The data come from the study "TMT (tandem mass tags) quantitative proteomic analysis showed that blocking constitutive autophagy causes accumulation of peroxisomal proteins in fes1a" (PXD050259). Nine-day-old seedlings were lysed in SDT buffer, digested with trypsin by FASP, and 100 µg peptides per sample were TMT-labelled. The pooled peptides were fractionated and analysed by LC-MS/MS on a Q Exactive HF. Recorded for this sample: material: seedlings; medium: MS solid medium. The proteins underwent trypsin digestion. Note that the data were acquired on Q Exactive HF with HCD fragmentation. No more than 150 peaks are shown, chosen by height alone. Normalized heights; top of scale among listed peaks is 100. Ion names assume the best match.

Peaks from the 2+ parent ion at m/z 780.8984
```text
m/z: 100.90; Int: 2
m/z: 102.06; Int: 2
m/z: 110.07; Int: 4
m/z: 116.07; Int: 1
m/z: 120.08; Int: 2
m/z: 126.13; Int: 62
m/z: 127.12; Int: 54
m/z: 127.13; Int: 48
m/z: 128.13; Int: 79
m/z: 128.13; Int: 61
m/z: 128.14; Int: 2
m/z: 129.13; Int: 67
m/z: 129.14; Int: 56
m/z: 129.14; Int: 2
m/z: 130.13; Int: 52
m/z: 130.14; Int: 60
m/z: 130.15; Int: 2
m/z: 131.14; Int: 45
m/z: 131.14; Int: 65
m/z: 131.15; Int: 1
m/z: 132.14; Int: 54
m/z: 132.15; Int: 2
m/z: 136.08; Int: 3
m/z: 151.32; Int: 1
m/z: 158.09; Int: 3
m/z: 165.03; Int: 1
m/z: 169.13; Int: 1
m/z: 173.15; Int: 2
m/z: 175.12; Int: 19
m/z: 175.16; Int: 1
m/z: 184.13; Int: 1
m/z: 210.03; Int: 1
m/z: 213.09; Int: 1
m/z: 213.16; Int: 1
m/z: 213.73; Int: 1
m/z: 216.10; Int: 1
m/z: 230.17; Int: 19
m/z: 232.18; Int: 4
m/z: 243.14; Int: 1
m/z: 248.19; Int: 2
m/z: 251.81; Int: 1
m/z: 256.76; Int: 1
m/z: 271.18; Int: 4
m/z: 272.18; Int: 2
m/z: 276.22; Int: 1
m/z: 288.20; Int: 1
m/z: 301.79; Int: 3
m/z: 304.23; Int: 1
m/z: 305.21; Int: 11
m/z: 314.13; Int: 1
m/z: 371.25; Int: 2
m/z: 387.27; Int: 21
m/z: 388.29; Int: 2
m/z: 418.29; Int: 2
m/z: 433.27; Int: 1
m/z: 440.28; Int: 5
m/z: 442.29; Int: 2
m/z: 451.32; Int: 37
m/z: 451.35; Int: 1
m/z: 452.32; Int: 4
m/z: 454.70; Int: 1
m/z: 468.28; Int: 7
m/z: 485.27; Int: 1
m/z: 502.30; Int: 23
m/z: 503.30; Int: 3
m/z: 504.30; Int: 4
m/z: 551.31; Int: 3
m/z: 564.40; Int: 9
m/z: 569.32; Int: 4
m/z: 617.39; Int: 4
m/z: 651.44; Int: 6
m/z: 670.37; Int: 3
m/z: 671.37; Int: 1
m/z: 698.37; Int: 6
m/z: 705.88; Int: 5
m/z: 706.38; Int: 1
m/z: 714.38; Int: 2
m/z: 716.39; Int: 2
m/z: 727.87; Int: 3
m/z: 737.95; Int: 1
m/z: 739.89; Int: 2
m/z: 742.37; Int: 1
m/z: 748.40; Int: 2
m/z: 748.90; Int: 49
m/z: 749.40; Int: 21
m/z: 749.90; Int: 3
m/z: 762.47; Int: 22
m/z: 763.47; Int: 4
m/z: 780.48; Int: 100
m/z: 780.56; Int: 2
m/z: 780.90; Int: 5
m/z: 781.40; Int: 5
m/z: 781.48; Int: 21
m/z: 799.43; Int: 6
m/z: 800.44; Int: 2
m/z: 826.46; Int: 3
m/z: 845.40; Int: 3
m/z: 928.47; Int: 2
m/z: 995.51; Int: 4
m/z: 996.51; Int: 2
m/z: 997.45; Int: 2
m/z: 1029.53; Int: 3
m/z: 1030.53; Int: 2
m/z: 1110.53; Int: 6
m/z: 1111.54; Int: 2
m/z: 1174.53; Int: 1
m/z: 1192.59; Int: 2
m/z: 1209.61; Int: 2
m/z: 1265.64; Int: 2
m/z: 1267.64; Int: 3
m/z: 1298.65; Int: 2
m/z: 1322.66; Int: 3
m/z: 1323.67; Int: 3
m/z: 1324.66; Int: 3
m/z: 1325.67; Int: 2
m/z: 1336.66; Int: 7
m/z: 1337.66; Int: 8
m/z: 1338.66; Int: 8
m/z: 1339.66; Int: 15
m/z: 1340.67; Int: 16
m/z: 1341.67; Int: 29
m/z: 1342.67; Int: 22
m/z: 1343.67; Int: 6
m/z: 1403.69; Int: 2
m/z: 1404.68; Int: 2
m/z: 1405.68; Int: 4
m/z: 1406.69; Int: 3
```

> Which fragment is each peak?
102.06: imm. E, 126.13: reporter ion, 127.12: reporter ion, 127.13: reporter ion, 128.13: reporter ion, 128.13: reporter ion, 128.14: reporter ion, 129.13: reporter ion, 129.14: reporter ion, 129.14: reporter ion, 130.13: reporter ion, 130.14: reporter ion, 130.15: reporter ion, 131.14: reporter ion, 131.14: reporter ion, 131.15: reporter ion, 132.14: reporter ion, 132.15: reporter ion, 136.08: imm. Y, 158.09: y1-NH3, 175.12: y1, 271.18: y2-NH3, 288.20: y2, 305.21: tag ion, 387.27: y3, 440.28: a1, 468.28: b1, 485.27: y4-NH3, 502.30: y4, 551.31: b2-H2O, 569.32: b2, 670.37: a3, 671.37: a3 isotope, 698.37: b3, 716.39: y6, 748.90: precursor-CH4SO(2+), 749.40: precursor-CH4SO(2+) isotope, 749.90: precursor-CH4SO(2+) 2nd isotope, 780.90: precursor(2+), 781.40: b4-CH4SO, 799.43: y7-CH4SO, 800.44: y7-CH4SO isotope, 845.40: b4, 928.47: y8-CH4SO, 995.51: b6-CH4SO, 996.51: b6-CH4SO isotope, 1110.53: b7-CH4SO, 1111.54: b7-CH4SO isotope, 1174.53: b7

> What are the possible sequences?
[TMTpro]-YTEM[Oxidation]VDDVIR
Reliability: 99%

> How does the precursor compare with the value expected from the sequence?
The error is -0.2 ppm, given a calculated m/z of 780.8986.

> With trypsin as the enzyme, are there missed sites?
No, none.